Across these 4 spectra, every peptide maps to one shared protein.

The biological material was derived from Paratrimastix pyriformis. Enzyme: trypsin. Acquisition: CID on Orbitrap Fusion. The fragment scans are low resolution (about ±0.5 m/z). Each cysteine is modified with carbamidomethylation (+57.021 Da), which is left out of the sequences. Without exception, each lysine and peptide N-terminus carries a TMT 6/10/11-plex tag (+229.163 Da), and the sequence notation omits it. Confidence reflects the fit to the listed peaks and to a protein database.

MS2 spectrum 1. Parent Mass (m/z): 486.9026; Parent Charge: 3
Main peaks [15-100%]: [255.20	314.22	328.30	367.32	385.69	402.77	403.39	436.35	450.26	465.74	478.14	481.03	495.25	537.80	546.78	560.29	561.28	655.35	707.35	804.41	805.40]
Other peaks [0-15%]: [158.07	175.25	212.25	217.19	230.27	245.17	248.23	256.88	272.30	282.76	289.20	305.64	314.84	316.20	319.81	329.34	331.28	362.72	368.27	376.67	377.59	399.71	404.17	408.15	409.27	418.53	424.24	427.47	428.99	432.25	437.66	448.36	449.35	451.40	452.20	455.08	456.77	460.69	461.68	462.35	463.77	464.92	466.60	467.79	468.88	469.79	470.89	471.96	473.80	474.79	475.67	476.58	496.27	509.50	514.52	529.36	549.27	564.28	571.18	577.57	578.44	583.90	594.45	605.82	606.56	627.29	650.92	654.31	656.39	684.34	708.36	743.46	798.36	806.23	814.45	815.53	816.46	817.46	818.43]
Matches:
1. HQCPFAGCPR - 0.99
Ion assignments:
* 248.23 = b2++
* 255.20 = y2-NH3
* 272.30 = y2 or y5-NH3++
* 328.30 = b3++
* 367.32 = b1
* 368.27 = b1 isotope
* 376.67 = b4++
* 402.77 = y7++
* 432.25 = y3
* 450.26 = b5++
* 481.03 = parent-H2O+++
* 495.25 = b2
* 496.27 = b2 isotope
* 546.78 = y9++
* 560.29 = y5
* 561.28 = y5 isotope
* 655.35 = b3
* 656.39 = b3 isotope
* 707.35 = y6
* 708.36 = y6 isotope
* 804.41 = y7
* 805.40 = y7 isotope

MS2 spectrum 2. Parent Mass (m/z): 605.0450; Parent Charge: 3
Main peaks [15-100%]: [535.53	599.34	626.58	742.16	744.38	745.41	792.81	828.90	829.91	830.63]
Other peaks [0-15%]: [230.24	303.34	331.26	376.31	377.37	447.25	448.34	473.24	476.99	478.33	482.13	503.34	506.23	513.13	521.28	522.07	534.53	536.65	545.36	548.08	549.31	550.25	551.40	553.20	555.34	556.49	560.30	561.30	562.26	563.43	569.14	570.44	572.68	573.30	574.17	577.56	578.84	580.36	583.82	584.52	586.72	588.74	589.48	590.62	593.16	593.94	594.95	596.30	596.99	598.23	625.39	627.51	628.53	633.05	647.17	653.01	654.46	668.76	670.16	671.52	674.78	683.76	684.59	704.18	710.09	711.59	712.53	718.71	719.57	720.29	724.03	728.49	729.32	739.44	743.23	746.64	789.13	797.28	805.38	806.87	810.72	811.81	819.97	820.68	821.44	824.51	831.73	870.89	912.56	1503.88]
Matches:
1. TFAYKPSLAK - 0.99
Ion assignments:
* 331.26 = b1
* 376.31 = y1
* 377.37 = y1 isotope
* 447.25 = y2
* 448.34 = y2 isotope
* 478.33 = b2
* 521.28 = a3
* 535.53 = b5++
* 549.31 = b3
* 550.25 = b3 isotope
* 551.40 = y6++
* 560.30 = y3
* 583.82 = b6++
* 599.34 = parent-H2O+++
* 633.05 = y7++
* 668.76 = y8++
* 683.76 = b8++
* 719.57 = b9++
* 742.16 = y9++
* 744.38 = y5
* 745.41 = y5 isotope

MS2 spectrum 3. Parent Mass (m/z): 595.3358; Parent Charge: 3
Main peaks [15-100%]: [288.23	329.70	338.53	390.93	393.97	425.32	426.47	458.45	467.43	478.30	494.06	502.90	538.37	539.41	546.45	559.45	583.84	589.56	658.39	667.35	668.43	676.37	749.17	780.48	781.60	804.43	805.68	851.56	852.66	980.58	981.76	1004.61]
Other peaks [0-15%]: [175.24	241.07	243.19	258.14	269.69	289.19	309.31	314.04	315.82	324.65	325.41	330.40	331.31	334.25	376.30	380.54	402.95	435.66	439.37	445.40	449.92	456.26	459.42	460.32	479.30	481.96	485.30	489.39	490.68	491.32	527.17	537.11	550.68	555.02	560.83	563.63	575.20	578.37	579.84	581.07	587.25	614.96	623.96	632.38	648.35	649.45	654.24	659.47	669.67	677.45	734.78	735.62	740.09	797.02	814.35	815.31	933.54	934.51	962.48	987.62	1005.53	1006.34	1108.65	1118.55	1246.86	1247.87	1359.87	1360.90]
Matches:
1. TFPTQEALELHLR - 0.99
Ion assignments:
* 175.24 = y1
* 269.69 = y4++
* 288.23 = y2
* 331.31 = b1
* 334.25 = y5++
* 390.93 = y6++
* 402.95 = b5++
* 425.32 = y3
* 458.45 = b6-H2O++
* 467.43 = b6++
* 478.30 = b2
* 479.30 = b2 isotope
* 481.96 = y8-H2O++
* 494.06 = b7-H2O++
* 502.90 = b7++
* 538.37 = y4
* 539.41 = y4 isotope
* 555.02 = y9++
* 559.45 = b8++
* 589.56 = parent-H2O+++
* 623.96 = b9++
* 649.45 = y5-H2O
* 658.39 = b4-H2O
* 659.47 = b4-H2O isotope
* 667.35 = y5
* 668.43 = y5 isotope
* 676.37 = b4
* 677.45 = b4 isotope
* 749.17 = b11++
* 780.48 = y6
* 781.60 = y6 isotope
* 804.43 = b5
* 805.68 = b12++
* 851.56 = y7
* 852.66 = y7 isotope
* 933.54 = b6
* 934.51 = b6 isotope
* 980.58 = y8
* 981.76 = y8 isotope
* 1004.61 = b7
* 1005.53 = b7 isotope
* 1108.65 = y9
* 1359.87 = b10
* 1360.90 = b10 isotope

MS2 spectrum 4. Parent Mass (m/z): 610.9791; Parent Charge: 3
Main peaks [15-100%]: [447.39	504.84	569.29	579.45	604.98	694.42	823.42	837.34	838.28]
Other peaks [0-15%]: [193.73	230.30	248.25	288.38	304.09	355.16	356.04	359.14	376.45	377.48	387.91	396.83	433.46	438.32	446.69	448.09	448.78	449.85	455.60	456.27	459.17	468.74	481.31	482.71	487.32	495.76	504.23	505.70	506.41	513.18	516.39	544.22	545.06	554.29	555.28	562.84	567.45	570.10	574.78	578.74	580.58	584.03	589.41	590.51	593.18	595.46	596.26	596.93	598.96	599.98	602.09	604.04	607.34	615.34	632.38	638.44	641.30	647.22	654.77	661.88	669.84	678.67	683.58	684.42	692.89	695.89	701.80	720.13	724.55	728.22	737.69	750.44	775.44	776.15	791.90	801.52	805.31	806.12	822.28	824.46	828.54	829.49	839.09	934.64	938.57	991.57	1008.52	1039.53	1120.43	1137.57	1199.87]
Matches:
1. RFVCTDESCAK - 0.99
Ion assignments:
* 376.45 = y1
* 377.48 = y1 isotope
* 396.83 = b4++
* 447.39 = y2
* 504.84 = b6++
* 516.39 = b2-NH3
* 569.29 = b7++
* 589.41 = y3-H2O
* 604.98 = parent-H2O+++
* 607.34 = y3
* 692.89 = b9++
* 694.42 = y4
* 823.42 = y5
* 824.46 = y5 isotope
* 938.57 = y6
* 1008.52 = b6
* 1137.57 = b7

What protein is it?
Zinc finger protein (PAPYR_7036, A0ABQ8UDX1).

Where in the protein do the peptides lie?
HQCPFAGCPR (64-73), TFAYKPSLAK (134-143), RFVCTDESCAK (217-227), TFPTQEALELHLR (228-240).

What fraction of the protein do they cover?
The protein has 635 residues and they cover 44 of them (7%).